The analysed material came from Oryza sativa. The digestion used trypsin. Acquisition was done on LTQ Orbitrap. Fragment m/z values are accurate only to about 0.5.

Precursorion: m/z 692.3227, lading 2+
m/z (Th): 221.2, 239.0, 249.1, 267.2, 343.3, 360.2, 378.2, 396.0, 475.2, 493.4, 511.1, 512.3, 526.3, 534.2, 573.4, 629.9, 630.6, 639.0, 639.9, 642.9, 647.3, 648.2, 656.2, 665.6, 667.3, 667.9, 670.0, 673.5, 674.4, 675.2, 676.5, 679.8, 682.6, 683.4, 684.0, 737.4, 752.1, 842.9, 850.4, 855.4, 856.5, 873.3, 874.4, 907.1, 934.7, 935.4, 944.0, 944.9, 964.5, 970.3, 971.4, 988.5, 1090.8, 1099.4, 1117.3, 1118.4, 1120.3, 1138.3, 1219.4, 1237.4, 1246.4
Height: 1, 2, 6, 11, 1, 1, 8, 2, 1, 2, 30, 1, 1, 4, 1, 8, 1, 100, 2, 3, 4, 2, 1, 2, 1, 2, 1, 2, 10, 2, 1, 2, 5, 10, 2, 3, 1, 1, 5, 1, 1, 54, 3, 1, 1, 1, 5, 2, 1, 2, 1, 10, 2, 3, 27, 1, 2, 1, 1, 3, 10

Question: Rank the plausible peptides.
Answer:
  HEEDPEINSSVK (99%)

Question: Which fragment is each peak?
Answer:
- y8, 873.3
- b4, 511.1
- y10, 1117.3
- b2, 267.2
- y11, 1246.4
- parent-H2O 2+, 683.4
- y9, 988.5
- b3-H2O, 378.2
- b2-H2O, 249.1
- b7, 850.4
- y6, 647.3
- y5, 534.2
- b6, 737.4
- y8 M+1, 874.4
- y10-H2O, 1099.4
- b11, 1237.4
- y10 M+1, 1118.4
- b4 M+1, 512.3

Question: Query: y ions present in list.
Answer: y5, y6, y8, y9, y10 and y11.

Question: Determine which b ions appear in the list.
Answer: b2, b4, b6, b7 and b11.

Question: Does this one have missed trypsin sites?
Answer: Zero missed sites.

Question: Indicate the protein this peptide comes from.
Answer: Uncharacterized protein (OsJ_01944, B9EX47), residues 106 to 117; it is shared, with other genes numbering 1.